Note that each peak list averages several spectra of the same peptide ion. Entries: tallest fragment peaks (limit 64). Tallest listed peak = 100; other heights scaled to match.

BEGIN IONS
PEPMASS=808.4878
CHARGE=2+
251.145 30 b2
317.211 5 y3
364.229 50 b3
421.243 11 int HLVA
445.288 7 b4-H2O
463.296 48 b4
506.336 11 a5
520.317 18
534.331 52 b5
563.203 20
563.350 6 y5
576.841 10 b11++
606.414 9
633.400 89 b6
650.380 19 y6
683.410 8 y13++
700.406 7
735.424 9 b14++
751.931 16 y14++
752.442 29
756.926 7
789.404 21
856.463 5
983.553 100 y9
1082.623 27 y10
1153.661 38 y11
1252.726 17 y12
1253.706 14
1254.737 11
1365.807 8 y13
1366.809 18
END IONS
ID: IHLVAVPVHSVFVAK
Conf.: high
Chemical formula: C78H126N20O17; Calculated monoisotopic mass: 1614.9610 Da; Share of listed intensity explained: 78%

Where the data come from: Material from Zea mays was analysed. Fragmentation was carried out by CID.